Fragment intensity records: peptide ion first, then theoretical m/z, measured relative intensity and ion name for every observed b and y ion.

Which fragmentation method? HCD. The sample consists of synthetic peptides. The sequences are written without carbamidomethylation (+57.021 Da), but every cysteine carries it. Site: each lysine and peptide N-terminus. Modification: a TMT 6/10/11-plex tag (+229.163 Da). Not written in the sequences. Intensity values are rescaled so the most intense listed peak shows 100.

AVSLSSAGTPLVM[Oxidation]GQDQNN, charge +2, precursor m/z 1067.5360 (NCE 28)
1003.56/100.0 <b9>
1131.51/30.0 <y10>
1312.77/26.0 <b12>
845.49/22.0 <b7>
822.30/20.0 <y7>
1213.70/19.0 <b11>
675.27/16.0 <y6>
400.28/15.0 <b2>
687.42/15.0 <b5>
902.51/12.0 <b8>
600.39/11.0 <b4>
774.46/11.0 <b6>
921.37/9.0 <y8>
490.19/8.0 <y4>
247.10/7.0 <y2>
375.16/7.0 <y3>
1459.80/7.0 <b13>
487.31/5.0 <b3>
618.25/4.0 <y5>

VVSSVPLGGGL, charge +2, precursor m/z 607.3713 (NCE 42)
602.37/100.0 <b4>
701.44/54.0 <b5>
515.34/37.0 <b3>
329.24/36.0 <b1>
189.12/29.0 <y2>
428.31/23.0 <b2>
132.10/22.0 <y1>
513.30/13.0 <y6>
303.17/8.0 <y4>
246.14/5.0 <y3>
416.25/5.0 <y5>
911.58/3.0 <b7>
798.49/2.0 <b6>
968.60/2.0 <b8>

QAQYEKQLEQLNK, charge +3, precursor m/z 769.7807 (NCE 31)
975.56/100.0 <y12²⁺>
788.94/85.7 <b9²⁺>
724.42/71.4 <b8²⁺>
852.97/71.4 <b10²⁺>
667.88/57.1 <b7²⁺>
731.46/57.1 <y4>
860.50/57.1 <y5>
358.23/42.8 <b1>
376.28/42.8 <y1>
490.32/42.8 <y2>
603.40/42.8 <y3>
729.96/42.8 <y8²⁺>
909.51/42.8 <b11²⁺>
603.85/28.6 <b6²⁺>
876.01/28.6 <y10²⁺>
940.04/28.6 <y11²⁺>
966.53/28.6 <b12²⁺>
973.59/28.6 <y6>
429.27/14.3 <b2>
557.32/14.3 <b3>
794.48/14.3 <y9²⁺>
849.43/14.3 <b5>

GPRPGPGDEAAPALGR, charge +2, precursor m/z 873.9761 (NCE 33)
784.43/100.0 <y8>
963.52/85.0 <b8>
1207.61/45.0 <y13>
540.35/34.0 <b3>
701.87/33.0 <b13²⁺>
175.12/30.0 <y1>
655.39/30.0 <y7>
1234.64/23.0 <b11>
617.82/22.0 <b11²⁺>
482.26/17.0 <b8²⁺>
513.31/17.0 <y5>
758.41/17.0 <b14²⁺>
1092.56/16.0 <b9>
1572.83/15.0 <b15>
666.35/13.0 <b12²⁺>
786.92/11.0 <b15²⁺>
730.88/9.0 <y15²⁺>
1053.53/9.0 <y11>
232.14/7.0 <y2>
584.35/7.0 <y6>
287.19/6.0 <b1>
604.31/6.0 <y13²⁺>
345.22/5.0 <y3>
1163.60/5.0 <b10>

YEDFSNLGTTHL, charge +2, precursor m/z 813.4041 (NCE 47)
637.30/100.0 <b3>
269.16/38.0 <y2>
393.23/24.0 <b1>
522.28/23.0 <b2>
784.37/22.0 <b4>
985.45/22.0 <b6>
871.40/19.0 <b5>
370.21/4.0 <y3>
1098.53/2.0 <b7>
1155.55/2.0 <b8>
528.28/1.0 <y5>

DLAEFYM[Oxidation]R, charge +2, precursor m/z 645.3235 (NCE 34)
658.36/100.0 <b4>
175.12/81.0 <y1>
345.20/74.0 <b1>
805.43/62.0 <b5>
529.32/35.0 <b3>
458.28/30.0 <b2>
968.49/28.0 <b6>
632.29/9.0 <y4>
945.45/4.0 <y7>
832.37/3.0 <y6>
1115.53/3.0 <b7>
322.15/2.0 <y2>
485.22/2.0 <y3>
761.33/2.0 <y5>

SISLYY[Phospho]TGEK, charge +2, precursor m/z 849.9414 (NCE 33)
317.20/100.0 <b1>
376.28/96.0 <y1>
430.29/94.0 <b2>
517.32/76.0 <b3>
630.40/57.0 <b4>
663.39/43.0 <y4>
562.34/41.0 <y3>
793.47/38.0 <b5>
1069.48/29.0 <y6>
906.42/28.0 <y5>
1269.60/27.0 <y8>
505.32/17.0 <y2>
1036.50/14.0 <b6>
1182.56/13.0 <y7>
1323.61/13.0 <b9>
1382.68/8.0 <y9>
1137.54/5.0 <b7>
1194.56/3.0 <b8>
535.24/1.0 <y6²⁺>

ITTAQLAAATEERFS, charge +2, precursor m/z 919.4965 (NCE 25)
343.25/100.0 <b1>
866.98/75.0 <b14²⁺>
793.44/66.0 <b13²⁺>
538.26/43.0 <y4>
857.53/34.0 <b6>
409.22/30.0 <y3>
444.30/30.0 <b2>
928.57/28.0 <b7>
1495.74/28.0 <y14>
981.46/25.0 <y9>
616.39/22.0 <b4>
744.45/21.0 <b5>
1300.73/18.0 <b11>
545.35/17.0 <b3>
999.60/17.0 <b8>
768.35/13.0 <y6>
839.39/13.0 <y7>
1094.55/13.0 <y10>
1222.61/13.0 <y11>
667.30/12.0 <y5>
1293.64/12.0 <y12>
1070.64/11.0 <b9>

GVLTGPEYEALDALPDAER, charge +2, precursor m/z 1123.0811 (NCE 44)
287.19/100.0 <b1>
386.26/100.0 <b2>
375.20/98.0 <y3>
175.12/70.0 <y1>
771.40/67.0 <y7>
499.34/54.0 <b3>
883.51/32.0 <b7>
600.39/28.0 <b4>
657.41/27.0 <b5>
587.28/26.0 <y5>
1070.55/9.0 <y10>
700.36/8.0 <y6>
1046.57/8.0 <b8>
1175.61/8.0 <b9>
304.16/6.0 <y2>
886.43/6.0 <y8>
490.23/5.0 <y4>
1246.65/5.0 <b10>
1362.65/5.0 <y12>
999.51/3.0 <y9>
1199.59/3.0 <y11>
1474.76/3.0 <b12>
1645.77/3.0 <y15>
1588.75/2.0 <y14>
1746.82/2.0 <y16>
1359.74/1.0 <b11>
1859.90/1.0 <y17>